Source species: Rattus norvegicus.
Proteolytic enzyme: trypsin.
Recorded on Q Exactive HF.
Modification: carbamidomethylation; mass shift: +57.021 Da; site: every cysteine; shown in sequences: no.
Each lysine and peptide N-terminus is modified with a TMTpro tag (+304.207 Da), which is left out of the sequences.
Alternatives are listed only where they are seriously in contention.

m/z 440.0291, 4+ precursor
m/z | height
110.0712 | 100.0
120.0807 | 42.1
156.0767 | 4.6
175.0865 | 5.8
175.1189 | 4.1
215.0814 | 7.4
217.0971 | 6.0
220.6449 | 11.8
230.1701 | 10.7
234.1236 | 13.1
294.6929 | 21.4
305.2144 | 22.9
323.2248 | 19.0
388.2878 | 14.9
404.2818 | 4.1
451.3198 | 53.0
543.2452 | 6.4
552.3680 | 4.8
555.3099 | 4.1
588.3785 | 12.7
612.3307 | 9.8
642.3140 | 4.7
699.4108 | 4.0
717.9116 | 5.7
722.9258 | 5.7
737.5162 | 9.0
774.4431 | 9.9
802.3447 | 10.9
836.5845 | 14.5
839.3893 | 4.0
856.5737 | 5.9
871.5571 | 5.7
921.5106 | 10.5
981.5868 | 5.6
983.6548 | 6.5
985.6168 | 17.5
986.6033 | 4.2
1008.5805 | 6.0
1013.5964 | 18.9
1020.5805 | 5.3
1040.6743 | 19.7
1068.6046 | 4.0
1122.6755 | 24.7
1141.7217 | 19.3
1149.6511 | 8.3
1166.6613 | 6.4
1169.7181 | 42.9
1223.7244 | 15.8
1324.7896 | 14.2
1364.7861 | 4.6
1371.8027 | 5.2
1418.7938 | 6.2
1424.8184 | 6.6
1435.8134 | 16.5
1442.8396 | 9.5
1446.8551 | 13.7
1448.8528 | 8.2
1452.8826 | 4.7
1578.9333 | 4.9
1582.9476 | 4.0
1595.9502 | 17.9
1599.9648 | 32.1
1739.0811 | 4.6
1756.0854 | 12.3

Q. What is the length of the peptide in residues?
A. Its length is 7 residues.

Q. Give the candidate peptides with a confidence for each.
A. KVFGEHK (99%)

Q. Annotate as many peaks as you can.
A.
110.0712 immonium H
451.3198 y1
1169.7181 b5
120.0807 immonium F
305.2144 whole tag
294.6929 y2++
1040.6743 b4
1141.7217 a5
836.5845 b2
588.3785 y2
921.5106 y5
774.4431 y4
737.5162 b1
983.6548 b3
1020.5805 y6
699.4108 y3-H2O

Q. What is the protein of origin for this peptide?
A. Methylmalonyl-CoA mutase, mitochondrial (Mmut, D3ZKG1), residues 654 to 660.

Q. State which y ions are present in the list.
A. y1, y2, y4, y5 and y6.